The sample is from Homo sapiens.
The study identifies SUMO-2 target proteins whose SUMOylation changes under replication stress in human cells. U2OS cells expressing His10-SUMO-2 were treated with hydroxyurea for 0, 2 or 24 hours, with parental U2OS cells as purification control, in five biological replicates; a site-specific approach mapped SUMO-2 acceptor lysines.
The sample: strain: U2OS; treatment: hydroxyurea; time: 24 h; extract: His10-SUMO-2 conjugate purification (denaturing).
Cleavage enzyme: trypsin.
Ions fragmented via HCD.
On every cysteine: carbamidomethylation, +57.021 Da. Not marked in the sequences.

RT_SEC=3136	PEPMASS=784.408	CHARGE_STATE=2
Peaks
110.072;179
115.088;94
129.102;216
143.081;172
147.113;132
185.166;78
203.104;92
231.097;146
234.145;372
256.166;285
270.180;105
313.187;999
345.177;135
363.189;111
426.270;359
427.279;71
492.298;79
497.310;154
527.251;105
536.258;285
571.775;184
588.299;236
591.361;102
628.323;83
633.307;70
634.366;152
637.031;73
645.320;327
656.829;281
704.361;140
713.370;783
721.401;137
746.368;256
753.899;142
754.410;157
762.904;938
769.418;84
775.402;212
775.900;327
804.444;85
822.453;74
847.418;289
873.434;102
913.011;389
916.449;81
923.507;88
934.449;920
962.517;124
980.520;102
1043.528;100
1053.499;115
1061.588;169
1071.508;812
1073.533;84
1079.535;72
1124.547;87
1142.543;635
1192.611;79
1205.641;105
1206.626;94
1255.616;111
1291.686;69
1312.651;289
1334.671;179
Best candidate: [+43.0058]-VLGLAHSTTGPQESK
How sure: 99%
Also possible: none
Mods: carbamylation on the N-terminus | Calculated monoisotopic mass: 1566.8002 Da | Matched intensity: 74% | Cleavages seen: 13 of 14 | From protein: AT-rich interactive domain-containing protein 5B (ARID5B, Q14865) | Position in protein: 921-935 | Organism: Homo sapiens | Precursor neutral mass: 1566.801 Da | Stretches of unproven order: P11-Q12
Explained peaks:
ion	m/z
b_3	313.187
y_9	934.449
y_10	1071.508
y_14(2+)	713.370
y_11	1142.543
y_2	234.145
b_4	426.270
y_6	645.320
precursor-17(2+)	775.900
y_8	847.418
y_13	1312.651
y_10(2+)	536.258
b_2	256.166
y_13(2+)	656.829
y_7	746.368
y_5	588.299
y_1-18	129.102
precursor-18(2+)	775.402
y_11(2+)	571.775
b_13	1334.671
imm(H)	110.072
b_1	143.081
b_5	497.310
b_6	634.366
y_14-18(2+)	704.361
b_7	721.401
y_3-18	345.177
y_1	147.113
y_10-18	1053.499
y_3	363.189
y_12	1255.616
y_10-18(2+)	527.251
b_10	980.520
a_1	115.088
internal TT	203.104
b_8-18	804.444
y_12(2+)	628.323
b_8	822.453